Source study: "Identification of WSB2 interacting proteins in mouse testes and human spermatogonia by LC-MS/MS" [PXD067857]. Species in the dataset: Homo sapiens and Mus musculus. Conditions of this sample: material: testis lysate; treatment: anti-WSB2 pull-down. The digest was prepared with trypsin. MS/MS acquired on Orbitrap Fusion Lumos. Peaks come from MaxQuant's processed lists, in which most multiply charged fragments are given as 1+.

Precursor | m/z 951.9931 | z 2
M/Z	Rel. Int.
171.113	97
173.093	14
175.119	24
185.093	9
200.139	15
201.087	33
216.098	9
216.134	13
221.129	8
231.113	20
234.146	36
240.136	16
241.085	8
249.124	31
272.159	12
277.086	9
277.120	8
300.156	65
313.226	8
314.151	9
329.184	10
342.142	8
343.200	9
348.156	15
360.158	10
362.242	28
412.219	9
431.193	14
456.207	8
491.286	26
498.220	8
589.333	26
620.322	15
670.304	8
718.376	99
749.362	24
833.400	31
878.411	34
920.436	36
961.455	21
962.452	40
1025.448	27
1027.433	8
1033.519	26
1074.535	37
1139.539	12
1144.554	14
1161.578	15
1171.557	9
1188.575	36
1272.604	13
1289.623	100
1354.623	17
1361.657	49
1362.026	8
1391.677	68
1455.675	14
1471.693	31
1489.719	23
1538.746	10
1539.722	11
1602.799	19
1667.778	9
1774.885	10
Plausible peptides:
1. KATLQAEQLSN(deam)ELATER: secure
Modified residues: deamidation on N11
Chemical formula: C79H135N23O31
Theoretical neutral mass: 1901.9694 Da
Precursor mass error: +1.2 ppm
Intensity explained: 30%
Bond coverage: 12 of 16
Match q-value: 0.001
Protein: Myosin-11 (Myh11, O08638)
Position in protein: 1761-1777
Protein's organism: Mus musculus
Fragment ions:
ion	m/z
y1	175.12
b2	200.14
internal QLS	329.18
internal TLQ	343.20
y5	589.33
y6	718.38
y7	833.40
y8	920.44
y9	1033.52
y10-NH3	1144.55
y10	1161.58
y11-H2O	1272.60
y12	1361.66
y13-H2O	1471.69
y13	1489.72
y14	1602.80
y16	1774.89